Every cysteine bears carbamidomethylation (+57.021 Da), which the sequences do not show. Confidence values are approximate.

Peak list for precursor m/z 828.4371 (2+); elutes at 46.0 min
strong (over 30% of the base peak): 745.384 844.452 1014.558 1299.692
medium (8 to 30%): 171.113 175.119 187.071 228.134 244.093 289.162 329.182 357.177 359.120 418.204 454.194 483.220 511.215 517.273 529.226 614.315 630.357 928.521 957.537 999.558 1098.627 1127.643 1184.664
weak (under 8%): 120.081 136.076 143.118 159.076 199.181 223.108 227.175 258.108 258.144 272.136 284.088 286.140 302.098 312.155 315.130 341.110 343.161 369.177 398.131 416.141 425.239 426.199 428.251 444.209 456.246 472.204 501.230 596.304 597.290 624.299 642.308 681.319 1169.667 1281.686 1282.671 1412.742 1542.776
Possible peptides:
1. IGGEN[Deamidated]GIGIVDIVENR	leaning
2. IGGEN[Deamidated]GIGIVDLVENR	doubtful
The sequence fits with Ile and with Leu.
Precursor neutral mass: 1654.860 Da
Assigned peaks, assuming the first:
175.12,y1 +R
289.16,y2 +N
418.20,y3 +E
517.27,y4 +V
630.36,y5 +I
745.38,y6 +D
844.45,y7 +V
957.54,y8 +I
1014.56,y9 +G
1127.64,y10 +I
1184.66,y11 +G
1299.69,y12 +N[Deamidated]
1542.78,y15 +GGE
171.11,b2 +IG
228.13,b3 +G
357.18,b4 +E
472.20,b5 +N[Deamidated]
529.23,b6 +G
642.31,b7 +I
272.14,y2-17
1281.69,y12-18
1282.67,y12-17
454.19,b5-18
511.22,b6-18
624.30,b7-18
681.32,b8-18
143.12,a2
329.18,a4
444.21,a5
501.23,a6
614.32,a7
159.08,internal GE-28
187.07,internal GE
244.09,internal EN
284.09,internal GEN[Deamidated]-18
286.14,internal N[Deamidated]GI
302.10,internal GEN[Deamidated]
343.16,internal VEN
359.12,internal GGEN[Deamidated]
456.25,internal IVEN

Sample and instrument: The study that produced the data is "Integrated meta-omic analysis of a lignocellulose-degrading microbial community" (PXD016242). Sample details: organism: SEM1b microbial consortium (Ruminiclostridium thermocellum, Coprothermobacter proteolyticus, Methanothermobacter thermautotrophicus and others); material: cells from culture; medium: spruce cellulose medium; time: 38 h. Digestion of the proteins employed trypsin. Acquisition details: instrument Q Exactive, fragmentation HCD.